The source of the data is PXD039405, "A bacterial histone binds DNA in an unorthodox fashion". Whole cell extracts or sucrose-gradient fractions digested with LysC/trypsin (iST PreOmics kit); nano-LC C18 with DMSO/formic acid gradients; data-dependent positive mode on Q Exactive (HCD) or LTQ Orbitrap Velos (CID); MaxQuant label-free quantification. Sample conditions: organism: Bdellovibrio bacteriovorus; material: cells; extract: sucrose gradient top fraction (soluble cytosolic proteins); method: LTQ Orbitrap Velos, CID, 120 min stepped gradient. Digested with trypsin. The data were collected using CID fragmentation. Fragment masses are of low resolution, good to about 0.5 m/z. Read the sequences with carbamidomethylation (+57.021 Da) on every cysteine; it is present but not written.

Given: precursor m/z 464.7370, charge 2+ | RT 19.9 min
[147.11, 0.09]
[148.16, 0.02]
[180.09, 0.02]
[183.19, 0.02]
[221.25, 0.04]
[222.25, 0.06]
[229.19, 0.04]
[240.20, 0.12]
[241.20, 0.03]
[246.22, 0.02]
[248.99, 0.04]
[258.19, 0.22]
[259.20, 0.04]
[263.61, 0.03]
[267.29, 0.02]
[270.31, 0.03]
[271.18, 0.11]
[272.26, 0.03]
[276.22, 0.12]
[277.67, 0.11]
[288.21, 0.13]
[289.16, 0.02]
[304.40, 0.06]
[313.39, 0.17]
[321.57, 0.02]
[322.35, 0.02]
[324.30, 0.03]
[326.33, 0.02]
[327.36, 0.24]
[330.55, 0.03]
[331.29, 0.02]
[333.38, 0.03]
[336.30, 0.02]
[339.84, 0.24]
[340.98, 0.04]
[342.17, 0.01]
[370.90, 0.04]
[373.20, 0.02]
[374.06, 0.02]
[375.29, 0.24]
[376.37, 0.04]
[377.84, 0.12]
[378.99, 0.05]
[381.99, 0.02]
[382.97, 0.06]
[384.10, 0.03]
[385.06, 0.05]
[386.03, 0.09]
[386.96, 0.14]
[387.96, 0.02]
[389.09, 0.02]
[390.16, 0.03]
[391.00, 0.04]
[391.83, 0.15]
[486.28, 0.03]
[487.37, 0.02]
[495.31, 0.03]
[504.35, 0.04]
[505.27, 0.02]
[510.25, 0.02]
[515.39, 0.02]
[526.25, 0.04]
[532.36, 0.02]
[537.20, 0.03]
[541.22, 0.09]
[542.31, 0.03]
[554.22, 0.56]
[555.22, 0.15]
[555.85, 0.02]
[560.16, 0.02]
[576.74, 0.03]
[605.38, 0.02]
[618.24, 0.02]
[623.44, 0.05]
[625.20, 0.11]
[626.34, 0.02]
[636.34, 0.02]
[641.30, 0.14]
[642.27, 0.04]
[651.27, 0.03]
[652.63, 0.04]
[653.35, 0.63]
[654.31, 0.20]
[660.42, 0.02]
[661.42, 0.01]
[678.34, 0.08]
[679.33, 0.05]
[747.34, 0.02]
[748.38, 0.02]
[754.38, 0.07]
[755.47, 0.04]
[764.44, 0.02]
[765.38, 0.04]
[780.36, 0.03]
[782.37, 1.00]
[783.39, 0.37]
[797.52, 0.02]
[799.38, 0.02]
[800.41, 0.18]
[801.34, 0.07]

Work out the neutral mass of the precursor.
(m/z − 1.00728) × 2 = 927.459 Da.

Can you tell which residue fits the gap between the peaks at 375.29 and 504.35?
A residue mass of 129.04, that of glutamate (E), matches the observed gap of 129.06.

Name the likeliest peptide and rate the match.
1. MRHEVEK: 99%

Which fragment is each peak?
147.11 = y(1), 258.19 = y(2)-H2O, 271.18 = b(2)-NH3, 276.22 = y(2), 277.67 = b(4)++, 288.21 = b(2), 327.36 = b(5)++, 375.29 = y(3), 376.37 = y(3) isotope, 391.83 = b(6)++, 486.28 = y(4)-H2O, 504.35 = y(4), 505.27 = y(4) isotope, 537.20 = b(4)-NH3, 554.22 = b(4), 555.22 = b(4) isotope, 636.34 = b(5)-NH3, 641.30 = y(5), 642.27 = y(5) isotope, 653.35 = b(5), 654.31 = b(5) isotope, 764.44 = b(6)-H2O, 765.38 = b(6)-NH3, 782.37 = b(6), 783.39 = b(6) isotope, 797.52 = y(6)

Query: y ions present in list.
y1, y2, y3, y4, y5 and y6.